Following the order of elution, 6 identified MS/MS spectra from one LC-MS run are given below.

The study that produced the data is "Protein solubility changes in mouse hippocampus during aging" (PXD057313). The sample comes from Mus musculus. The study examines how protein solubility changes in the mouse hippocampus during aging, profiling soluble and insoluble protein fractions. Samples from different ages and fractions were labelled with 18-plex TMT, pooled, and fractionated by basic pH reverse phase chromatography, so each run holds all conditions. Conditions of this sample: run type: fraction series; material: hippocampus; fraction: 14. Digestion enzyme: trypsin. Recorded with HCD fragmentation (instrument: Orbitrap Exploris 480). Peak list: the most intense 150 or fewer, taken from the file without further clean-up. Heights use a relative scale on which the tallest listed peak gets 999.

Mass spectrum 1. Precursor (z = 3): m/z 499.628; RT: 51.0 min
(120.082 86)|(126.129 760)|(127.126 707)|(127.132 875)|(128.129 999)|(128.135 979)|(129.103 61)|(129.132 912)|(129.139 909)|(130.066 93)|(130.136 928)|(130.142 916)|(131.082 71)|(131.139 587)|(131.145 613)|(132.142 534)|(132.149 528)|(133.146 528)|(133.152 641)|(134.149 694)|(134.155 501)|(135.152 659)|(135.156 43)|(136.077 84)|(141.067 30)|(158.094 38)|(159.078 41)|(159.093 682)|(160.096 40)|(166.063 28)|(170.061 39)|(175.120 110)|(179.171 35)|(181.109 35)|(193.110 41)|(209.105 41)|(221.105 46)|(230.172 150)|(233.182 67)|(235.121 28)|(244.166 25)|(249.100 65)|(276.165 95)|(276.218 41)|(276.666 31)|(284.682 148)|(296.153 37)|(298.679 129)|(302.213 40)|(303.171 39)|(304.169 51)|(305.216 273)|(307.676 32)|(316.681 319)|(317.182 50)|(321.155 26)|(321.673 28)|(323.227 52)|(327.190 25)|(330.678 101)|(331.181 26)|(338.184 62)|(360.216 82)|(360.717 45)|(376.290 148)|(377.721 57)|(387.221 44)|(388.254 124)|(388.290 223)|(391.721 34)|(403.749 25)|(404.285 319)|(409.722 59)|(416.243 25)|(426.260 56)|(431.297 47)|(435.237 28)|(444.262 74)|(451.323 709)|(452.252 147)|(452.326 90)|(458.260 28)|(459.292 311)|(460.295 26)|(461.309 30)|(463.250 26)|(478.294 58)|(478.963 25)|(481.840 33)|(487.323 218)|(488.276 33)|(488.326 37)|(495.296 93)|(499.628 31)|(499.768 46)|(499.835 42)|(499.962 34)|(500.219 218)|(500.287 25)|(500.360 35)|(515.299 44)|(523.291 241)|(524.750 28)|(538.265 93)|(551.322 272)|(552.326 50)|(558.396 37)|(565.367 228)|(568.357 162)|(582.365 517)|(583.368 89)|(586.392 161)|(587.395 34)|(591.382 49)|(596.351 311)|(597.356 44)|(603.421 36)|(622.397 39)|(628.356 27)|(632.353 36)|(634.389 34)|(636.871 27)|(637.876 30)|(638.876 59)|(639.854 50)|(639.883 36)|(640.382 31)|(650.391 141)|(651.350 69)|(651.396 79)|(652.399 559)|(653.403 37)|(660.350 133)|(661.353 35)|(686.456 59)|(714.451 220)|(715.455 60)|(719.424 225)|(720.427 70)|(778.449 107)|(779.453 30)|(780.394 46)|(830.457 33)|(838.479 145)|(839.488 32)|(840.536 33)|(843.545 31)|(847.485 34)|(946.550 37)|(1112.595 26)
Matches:
* [+304.2071]-VM[+15.9949]VQHMK[+304.2071], 0.99
Annotated peaks: 126.129 reporter, 127.126 reporter, 127.132 reporter, 128.129 reporter, 128.135 reporter, 129.132 reporter, 129.139 reporter, 130.136 reporter, 130.142 reporter, 131.139 reporter, 131.145 reporter, 132.142 reporter, 132.149 reporter, 133.146 reporter, 133.152 reporter, 134.149 reporter, 134.155 reporter, 135.152 reporter, 135.156 reporter, 305.216 cleaved tag, 360.216 y_3++, 360.717 y_3++ 13C, 376.290 a_1, 404.285 b_1, 451.323 y_1, 452.326 y_1 13C, 458.260 b_5++, 478.294 parent-CH4SO+++, 487.323 b_2-CH4SO, 488.326 b_2-CH4SO 13C, 499.628 parent+++, 499.962 parent+++ 13C, 551.322 b_2, 552.326 b_2 13C, 582.365 y_2, 583.368 y_2 13C, 586.392 b_3-CH4SO, 587.395 b_3-CH4SO 13C, 622.397 a_3, 650.391 b_3, 651.396 b_3 13C, 714.451 b_4-CH4SO, 715.455 b_4-CH4SO 13C, 719.424 y_3, 720.427 y_3 13C, 778.449 b_4, 779.453 b_4 13C, 830.457 y_4-NH3, 847.485 y_4, 946.550 y_5

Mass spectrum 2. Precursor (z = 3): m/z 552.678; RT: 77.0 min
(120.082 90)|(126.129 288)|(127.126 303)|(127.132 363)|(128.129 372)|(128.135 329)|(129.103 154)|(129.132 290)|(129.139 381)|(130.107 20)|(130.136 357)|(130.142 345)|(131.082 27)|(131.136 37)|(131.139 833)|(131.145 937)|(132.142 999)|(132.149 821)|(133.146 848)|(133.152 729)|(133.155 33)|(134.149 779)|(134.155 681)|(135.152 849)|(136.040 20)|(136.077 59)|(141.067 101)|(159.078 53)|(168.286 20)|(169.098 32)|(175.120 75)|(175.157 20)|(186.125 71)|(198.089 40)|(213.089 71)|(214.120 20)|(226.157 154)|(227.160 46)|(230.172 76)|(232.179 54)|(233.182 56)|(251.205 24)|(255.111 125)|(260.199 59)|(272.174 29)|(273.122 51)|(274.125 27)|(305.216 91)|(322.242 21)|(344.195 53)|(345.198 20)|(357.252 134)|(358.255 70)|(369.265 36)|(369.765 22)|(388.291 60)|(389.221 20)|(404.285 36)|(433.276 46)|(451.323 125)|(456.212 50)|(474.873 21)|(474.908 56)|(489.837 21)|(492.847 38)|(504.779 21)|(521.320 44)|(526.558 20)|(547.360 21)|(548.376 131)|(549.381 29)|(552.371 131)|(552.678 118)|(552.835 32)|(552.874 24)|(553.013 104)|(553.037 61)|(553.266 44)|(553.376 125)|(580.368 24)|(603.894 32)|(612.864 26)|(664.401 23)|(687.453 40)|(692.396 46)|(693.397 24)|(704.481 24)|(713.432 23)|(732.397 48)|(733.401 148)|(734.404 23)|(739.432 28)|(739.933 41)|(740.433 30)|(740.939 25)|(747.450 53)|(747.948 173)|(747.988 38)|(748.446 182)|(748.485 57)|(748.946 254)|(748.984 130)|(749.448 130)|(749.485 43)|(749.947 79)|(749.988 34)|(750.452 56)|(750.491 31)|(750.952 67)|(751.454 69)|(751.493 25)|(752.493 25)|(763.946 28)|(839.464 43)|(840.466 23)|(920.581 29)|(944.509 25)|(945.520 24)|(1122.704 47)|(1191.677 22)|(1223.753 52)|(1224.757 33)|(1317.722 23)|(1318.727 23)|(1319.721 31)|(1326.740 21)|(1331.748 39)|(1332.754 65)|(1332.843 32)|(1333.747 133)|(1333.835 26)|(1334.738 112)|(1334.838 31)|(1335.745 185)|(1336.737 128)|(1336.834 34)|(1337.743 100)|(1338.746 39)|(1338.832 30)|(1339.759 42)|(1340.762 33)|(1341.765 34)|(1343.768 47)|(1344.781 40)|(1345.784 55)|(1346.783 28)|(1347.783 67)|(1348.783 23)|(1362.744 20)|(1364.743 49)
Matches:
* [+304.2071]-QTSAFLRPK[+304.2071], 0.90
Annotated peaks: 120.082 immonium F, 126.129 reporter, 127.126 reporter, 127.132 reporter, 128.129 reporter, 128.135 reporter, 129.132 reporter, 129.139 reporter, 130.136 reporter, 130.142 reporter, 131.136 reporter, 131.139 reporter, 131.145 reporter, 132.142 reporter, 132.149 reporter, 133.146 reporter, 133.152 reporter, 133.155 reporter, 134.149 reporter, 134.155 reporter, 135.152 reporter, 305.216 cleaved tag, 433.276 b_1, 451.323 y_1, 548.376 y_2, 549.381 y_2 13C, 552.678 parent+++, 553.013 parent+++ 13C, 664.401 a_4, 687.453 y_3-NH3, 692.396 b_4, 693.397 b_4 13C, 704.481 y_3, 839.464 b_5, 840.466 b_5 13C, 1122.704 y_7, 1223.753 y_8, 1224.757 y_8 13C

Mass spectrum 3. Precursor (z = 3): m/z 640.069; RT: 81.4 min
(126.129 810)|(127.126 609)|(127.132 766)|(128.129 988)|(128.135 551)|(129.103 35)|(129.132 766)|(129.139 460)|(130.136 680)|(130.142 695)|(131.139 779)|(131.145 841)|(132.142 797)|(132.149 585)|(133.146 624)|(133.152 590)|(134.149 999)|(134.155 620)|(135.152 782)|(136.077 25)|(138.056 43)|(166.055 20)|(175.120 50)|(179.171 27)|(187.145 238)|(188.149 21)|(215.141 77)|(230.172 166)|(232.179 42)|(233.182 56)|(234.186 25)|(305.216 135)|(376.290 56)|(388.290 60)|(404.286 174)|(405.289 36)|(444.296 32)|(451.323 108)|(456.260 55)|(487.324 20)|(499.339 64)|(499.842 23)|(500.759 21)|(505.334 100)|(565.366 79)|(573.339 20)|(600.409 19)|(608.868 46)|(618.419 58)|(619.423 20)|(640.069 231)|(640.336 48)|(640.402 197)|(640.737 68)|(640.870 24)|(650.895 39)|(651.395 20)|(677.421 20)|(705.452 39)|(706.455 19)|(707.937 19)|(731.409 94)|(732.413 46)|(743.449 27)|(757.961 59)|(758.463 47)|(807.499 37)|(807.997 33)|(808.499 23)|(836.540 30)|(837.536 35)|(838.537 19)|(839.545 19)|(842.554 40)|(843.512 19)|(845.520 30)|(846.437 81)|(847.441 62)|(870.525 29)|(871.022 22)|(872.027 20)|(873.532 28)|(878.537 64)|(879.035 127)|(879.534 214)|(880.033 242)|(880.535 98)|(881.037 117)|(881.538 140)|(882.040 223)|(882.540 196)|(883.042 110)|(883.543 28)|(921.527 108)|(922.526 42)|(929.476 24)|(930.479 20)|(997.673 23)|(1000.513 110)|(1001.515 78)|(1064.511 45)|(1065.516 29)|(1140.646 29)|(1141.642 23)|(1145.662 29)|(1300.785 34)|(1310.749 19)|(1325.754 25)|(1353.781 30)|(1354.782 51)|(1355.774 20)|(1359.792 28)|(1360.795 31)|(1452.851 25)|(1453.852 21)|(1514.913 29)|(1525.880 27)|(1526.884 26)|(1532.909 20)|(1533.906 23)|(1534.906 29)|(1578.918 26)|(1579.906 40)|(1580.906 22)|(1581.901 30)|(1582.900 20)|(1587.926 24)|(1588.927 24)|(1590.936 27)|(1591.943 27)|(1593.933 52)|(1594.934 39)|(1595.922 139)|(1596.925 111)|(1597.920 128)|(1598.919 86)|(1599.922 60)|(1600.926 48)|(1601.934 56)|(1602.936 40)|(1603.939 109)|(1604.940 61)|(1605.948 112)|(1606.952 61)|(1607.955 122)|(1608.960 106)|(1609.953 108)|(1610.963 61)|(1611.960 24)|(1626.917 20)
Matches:
* [+304.2071]-VTLSTDK[+304.2071]NK[+304.2071], 0.99
Annotated peaks: 126.129 reporter, 127.126 reporter, 127.132 reporter, 128.129 reporter, 128.135 reporter, 129.132 reporter, 129.139 reporter, 130.136 reporter, 130.142 reporter, 131.139 reporter, 131.145 reporter, 132.142 reporter, 132.149 reporter, 133.146 reporter, 133.152 reporter, 134.149 reporter, 134.155 reporter, 135.152 reporter, 305.216 cleaved tag, 376.290 a_1, 404.286 b_1, 405.289 b_1 13C, 451.323 y_1, 487.324 b_2-H2O, 499.339 y_3++, 499.842 y_3++ 13C, 505.334 b_2, 565.366 y_2, 600.409 b_3-H2O, 618.419 b_3, 619.423 b_3 13C, 640.069 parent+++, 640.402 parent+++ 13C, 640.737 parent+++ 13C2, 650.895 y_6++, 651.395 y_6++ 13C, 677.421 b_7++, 705.452 b_4, 706.455 b_4 13C, 757.961 y_8++, 758.463 y_8++ 13C, 921.527 b_6, 922.526 b_6 13C, 997.673 y_3, 1300.785 y_6, 1514.913 y_8

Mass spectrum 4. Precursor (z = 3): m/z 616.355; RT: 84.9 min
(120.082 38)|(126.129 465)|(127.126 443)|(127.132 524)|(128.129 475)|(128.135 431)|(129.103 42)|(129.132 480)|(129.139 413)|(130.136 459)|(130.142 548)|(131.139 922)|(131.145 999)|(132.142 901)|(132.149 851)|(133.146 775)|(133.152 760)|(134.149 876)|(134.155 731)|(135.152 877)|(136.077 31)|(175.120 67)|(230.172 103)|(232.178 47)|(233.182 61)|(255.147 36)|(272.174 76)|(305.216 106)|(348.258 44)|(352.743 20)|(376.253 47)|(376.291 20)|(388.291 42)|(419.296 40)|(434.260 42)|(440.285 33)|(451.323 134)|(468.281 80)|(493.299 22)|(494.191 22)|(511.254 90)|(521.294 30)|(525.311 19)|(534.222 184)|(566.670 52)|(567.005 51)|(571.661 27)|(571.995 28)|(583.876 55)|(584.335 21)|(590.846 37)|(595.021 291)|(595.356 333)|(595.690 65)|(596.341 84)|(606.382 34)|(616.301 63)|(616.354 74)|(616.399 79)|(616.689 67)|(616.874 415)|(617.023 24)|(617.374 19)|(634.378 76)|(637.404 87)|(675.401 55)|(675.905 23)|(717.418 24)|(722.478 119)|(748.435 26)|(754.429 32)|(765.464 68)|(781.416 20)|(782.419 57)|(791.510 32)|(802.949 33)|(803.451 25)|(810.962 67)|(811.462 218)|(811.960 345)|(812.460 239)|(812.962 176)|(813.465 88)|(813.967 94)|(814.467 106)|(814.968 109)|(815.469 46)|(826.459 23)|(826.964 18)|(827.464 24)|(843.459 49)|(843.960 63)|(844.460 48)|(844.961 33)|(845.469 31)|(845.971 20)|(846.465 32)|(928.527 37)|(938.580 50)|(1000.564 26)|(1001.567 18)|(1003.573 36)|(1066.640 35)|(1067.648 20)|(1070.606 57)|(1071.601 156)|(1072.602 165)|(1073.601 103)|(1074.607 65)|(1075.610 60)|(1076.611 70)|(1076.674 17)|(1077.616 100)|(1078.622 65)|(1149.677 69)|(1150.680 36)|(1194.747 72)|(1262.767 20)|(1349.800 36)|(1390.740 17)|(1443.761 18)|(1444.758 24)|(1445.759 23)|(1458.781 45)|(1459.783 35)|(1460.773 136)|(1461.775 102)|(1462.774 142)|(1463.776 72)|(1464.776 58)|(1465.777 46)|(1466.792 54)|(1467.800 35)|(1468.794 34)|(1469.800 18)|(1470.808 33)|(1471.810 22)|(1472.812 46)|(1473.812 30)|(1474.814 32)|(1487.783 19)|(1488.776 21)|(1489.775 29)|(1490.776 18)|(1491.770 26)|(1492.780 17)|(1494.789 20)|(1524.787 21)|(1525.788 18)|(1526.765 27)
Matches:
* [+304.2071]-ESLM[+15.9949]QFSK[+304.2071]PR, 0.90
Annotated peaks: 120.082 immonium F, 126.129 reporter, 127.126 reporter, 127.132 reporter, 128.129 reporter, 128.135 reporter, 129.132 reporter, 129.139 reporter, 130.136 reporter, 130.142 reporter, 131.139 reporter, 131.145 reporter, 132.142 reporter, 132.149 reporter, 133.146 reporter, 133.152 reporter, 134.149 reporter, 134.155 reporter, 135.152 reporter, 175.120 y_1, 255.147 y_2-NH3, 272.174 y_2, 305.216 cleaved tag, 352.743 y_3++, 434.260 b_1, 493.299 a_2, 521.294 b_2, 525.311 y_6-NH3++, 595.021 parent-CH4SO+++, 595.356 parent-CH4SO+++ 13C, 595.690 parent-CH4SO+++ 13C2, 606.382 a_3, 616.354 parent+++, 616.689 parent+++ 13C, 617.023 parent+++ 13C2, 634.378 b_3, 717.418 b_4-CH4SO, 781.416 b_4, 791.510 y_4, 845.469 b_5-CH4SO, 846.465 b_5-CH4SO 13C, 938.580 y_5, 1066.640 y_6, 1067.648 y_6 13C, 1149.677 y_7-CH4SO, 1150.680 y_7-CH4SO 13C, 1262.767 y_8-CH4SO, 1349.800 y_9-CH4SO

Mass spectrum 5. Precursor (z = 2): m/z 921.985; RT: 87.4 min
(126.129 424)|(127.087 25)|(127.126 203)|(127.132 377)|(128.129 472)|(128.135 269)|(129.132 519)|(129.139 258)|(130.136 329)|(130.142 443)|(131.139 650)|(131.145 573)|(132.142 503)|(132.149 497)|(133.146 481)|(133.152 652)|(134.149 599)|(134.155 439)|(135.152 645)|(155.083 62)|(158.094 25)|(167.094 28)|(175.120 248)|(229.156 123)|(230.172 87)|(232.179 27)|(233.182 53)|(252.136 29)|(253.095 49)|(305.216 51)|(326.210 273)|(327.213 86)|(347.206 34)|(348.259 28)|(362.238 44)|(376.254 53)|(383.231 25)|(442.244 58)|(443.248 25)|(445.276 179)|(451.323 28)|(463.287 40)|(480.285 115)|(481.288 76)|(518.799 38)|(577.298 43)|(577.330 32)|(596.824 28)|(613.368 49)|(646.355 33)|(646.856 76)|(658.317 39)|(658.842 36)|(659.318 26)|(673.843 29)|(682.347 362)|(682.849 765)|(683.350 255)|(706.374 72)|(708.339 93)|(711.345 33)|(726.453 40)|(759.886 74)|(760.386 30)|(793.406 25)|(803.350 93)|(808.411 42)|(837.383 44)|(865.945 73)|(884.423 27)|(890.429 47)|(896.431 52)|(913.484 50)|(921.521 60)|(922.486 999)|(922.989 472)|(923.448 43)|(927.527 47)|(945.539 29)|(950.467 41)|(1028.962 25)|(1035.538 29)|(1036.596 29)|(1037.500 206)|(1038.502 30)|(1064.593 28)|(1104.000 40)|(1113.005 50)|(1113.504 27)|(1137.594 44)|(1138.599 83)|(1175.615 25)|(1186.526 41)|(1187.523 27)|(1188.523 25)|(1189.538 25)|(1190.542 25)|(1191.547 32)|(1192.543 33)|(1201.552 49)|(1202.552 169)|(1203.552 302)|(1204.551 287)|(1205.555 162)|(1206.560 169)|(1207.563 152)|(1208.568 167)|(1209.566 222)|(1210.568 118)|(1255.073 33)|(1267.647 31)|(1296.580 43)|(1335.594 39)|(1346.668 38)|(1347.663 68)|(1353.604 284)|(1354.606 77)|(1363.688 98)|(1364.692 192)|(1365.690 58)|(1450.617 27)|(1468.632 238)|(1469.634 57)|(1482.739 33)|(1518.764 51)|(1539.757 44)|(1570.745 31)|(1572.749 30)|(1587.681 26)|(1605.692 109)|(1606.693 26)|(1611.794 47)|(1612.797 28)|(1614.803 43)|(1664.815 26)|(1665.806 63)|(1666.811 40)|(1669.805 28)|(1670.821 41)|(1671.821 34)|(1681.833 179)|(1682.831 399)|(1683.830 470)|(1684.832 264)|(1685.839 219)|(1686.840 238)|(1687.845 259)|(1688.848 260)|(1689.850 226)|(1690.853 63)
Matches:
* [+304.2071]-GSQESELRGDPGPPL, 0.99
Annotated peaks: 126.129 reporter, 127.126 reporter, 127.132 reporter, 128.129 reporter, 128.135 reporter, 129.132 reporter, 129.139 reporter, 130.136 reporter, 130.142 reporter, 131.139 reporter, 131.145 reporter, 132.142 reporter, 132.149 reporter, 133.146 reporter, 133.152 reporter, 134.149 reporter, 134.155 reporter, 135.152 reporter, 229.156 y_2, 305.216 cleaved tag, 326.210 y_3, 327.213 y_3 13C, 362.238 b_1, 383.231 y_4, 480.285 y_5, 481.288 y_5 13C, 577.298 y_6-H2O, 577.330 b_3, 682.347 b_10++, 706.374 b_4, 793.406 b_5, 1035.538 b_7, 1137.594 y_11, 1346.668 b_10-NH3, 1363.688 b_10, 1614.803 b_13

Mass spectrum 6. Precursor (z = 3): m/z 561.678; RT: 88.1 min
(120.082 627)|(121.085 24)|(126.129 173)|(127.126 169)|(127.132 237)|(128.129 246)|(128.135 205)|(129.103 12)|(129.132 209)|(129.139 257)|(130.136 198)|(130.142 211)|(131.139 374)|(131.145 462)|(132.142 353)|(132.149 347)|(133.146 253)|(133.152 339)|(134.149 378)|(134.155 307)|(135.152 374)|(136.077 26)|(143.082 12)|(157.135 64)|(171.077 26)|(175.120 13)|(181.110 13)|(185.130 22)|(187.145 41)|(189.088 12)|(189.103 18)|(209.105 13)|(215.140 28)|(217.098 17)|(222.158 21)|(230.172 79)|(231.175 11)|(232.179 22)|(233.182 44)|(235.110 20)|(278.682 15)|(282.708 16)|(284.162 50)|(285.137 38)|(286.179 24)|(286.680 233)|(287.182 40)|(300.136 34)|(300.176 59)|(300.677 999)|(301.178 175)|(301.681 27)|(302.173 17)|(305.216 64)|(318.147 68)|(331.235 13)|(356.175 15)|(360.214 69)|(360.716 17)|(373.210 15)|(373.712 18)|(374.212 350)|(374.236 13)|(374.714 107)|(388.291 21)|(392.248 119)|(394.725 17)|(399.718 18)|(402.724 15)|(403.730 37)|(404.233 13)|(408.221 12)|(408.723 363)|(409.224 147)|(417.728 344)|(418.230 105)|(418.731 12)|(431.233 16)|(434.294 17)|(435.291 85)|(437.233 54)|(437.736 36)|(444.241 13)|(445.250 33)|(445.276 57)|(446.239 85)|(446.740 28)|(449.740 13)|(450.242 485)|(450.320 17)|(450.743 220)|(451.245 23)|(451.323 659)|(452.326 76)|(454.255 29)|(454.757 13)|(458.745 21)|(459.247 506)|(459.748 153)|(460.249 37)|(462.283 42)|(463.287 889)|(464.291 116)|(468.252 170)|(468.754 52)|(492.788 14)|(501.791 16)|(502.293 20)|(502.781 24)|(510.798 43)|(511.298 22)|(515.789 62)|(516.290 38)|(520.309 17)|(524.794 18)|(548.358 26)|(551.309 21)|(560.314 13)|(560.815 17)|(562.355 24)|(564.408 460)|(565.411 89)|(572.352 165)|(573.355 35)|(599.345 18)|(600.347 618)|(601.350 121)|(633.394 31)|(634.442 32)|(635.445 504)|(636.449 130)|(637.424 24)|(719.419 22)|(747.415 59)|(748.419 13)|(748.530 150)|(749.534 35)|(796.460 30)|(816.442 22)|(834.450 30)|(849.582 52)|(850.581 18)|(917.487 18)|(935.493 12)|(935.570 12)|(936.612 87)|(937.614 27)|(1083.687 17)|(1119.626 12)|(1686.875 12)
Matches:
* [+304.2071]-SAHFSTLAIK[+304.2071], 0.99
Annotated peaks: 120.082 immonium F, 121.085 immonium F 13C, 126.129 reporter, 127.126 reporter, 127.132 reporter, 128.129 reporter, 128.135 reporter, 129.132 reporter, 129.139 reporter, 130.136 reporter, 130.142 reporter, 131.139 reporter, 131.145 reporter, 132.142 reporter, 132.149 reporter, 133.146 reporter, 133.152 reporter, 134.149 reporter, 134.155 reporter, 135.152 reporter, 157.135 internal LA-CO, 171.077 internal ST-H2O, 181.110 internal AH-CO, 185.130 internal LA, 187.145 internal TL-CO, 189.088 internal ST, 209.105 internal AH, 215.140 internal TL, 217.098 internal FS-H2O, 235.110 internal FS, 282.708 y_2++, 284.162 internal STL-H2O, 285.137 internal HF, 286.179 internal TLA, 300.677 b_3++, 301.178 b_3++ 13C, 301.681 b_3++ 13C2, 302.173 internal STL, 305.216 cleaved tag, 356.175 internal AHF, 373.210 internal STLA, 374.212 b_4++, 374.714 b_4++ 13C, 392.248 b_1, 408.723 b_5-H2O++, 409.224 b_5-H2O++ 13C, 417.728 b_5++, 418.230 b_5++ 13C, 418.731 b_5++ 13C2, 434.294 y_1-NH3, 435.291 a_2, 445.276 b_2-H2O, 451.323 y_1, 452.326 y_1 13C, 459.247 b_6-H2O++, 459.748 b_6-H2O++ 13C, 460.249 b_6-H2O++ 13C2, 463.287 b_2, 464.291 b_2 13C, 468.252 b_6++, 468.754 b_6++ 13C, 515.789 b_7-H2O++, 516.290 b_7-H2O++ 13C, 524.794 b_7++, 551.309 b_8-H2O++, 564.408 y_2, 565.411 y_2 13C, 572.352 a_3, 573.355 a_3 13C, 600.347 b_3, 601.350 b_3 13C, 635.445 y_3, 636.449 y_3 13C, 719.419 a_4, 747.415 b_4, 748.419 b_4 13C, 748.530 y_4, 749.534 y_4 13C, 816.442 b_5-H2O, 834.450 b_5, 849.582 y_5, 850.581 y_5 13C, 917.487 b_6-H2O, 935.493 b_6, 936.612 y_6, 937.614 y_6 13C, 1083.687 y_7, 1119.626 b_8